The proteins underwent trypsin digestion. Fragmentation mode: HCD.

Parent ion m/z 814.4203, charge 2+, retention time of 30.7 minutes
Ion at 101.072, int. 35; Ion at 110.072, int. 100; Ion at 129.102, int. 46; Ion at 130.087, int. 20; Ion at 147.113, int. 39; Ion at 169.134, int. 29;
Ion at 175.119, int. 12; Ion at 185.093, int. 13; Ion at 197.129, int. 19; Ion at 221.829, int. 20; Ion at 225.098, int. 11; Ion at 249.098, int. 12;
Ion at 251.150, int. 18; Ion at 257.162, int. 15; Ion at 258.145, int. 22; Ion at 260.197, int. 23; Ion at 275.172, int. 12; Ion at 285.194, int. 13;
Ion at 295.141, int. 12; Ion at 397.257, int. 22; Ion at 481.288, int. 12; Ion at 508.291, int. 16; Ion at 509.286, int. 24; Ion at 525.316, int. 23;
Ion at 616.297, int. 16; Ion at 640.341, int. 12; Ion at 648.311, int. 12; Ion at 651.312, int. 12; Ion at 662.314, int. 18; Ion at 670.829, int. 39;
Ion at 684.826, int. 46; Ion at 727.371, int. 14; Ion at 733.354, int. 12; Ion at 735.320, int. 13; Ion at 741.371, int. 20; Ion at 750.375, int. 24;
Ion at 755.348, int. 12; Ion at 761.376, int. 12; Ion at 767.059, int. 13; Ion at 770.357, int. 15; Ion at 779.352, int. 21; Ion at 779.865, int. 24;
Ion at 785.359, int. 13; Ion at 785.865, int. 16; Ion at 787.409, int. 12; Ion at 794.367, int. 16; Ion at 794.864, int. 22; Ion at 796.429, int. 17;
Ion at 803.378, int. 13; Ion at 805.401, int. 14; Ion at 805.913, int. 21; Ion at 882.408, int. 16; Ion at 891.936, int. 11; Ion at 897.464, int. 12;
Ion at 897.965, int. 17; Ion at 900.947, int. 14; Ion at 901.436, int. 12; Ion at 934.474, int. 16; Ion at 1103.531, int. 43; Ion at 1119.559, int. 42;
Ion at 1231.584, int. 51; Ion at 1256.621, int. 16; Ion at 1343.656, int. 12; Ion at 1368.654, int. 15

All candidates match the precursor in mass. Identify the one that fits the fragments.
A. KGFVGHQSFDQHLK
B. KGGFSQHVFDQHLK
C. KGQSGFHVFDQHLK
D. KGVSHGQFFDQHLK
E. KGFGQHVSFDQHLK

Choice D (KGVSHGQFFDQHLK). Compare the matched b and y ions: 13 for A, 13 for B, 13 for C, 19 for D and 13 for E.

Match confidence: confident, 99%
Explained peaks:
- 147.113: y1
- 260.197: y2
- 397.257: y3
- 525.316: y4
- 640.341: y5
- 787.409: y6
- 934.474: y7
- 1119.559: y9
- 1256.621: y10
- 1343.656: y11
- 750.375: y13 2+
- 285.194: b3
- 509.286: b5
- 1103.531: b10
- 1231.584: b11
- 616.297: b11 2+
- 1368.654: b12
- 684.826: b12 2+
- 741.371: b13 2+
- 129.102: y1-H2O
- 130.087: y1-NH3
- 508.291: y4-NH3
- 481.288: a5
- 805.913: p-NH3 2+
- 225.098: int(SH)
- 251.150: int(HL)
- 101.072: Q immonium
- 110.072: H immonium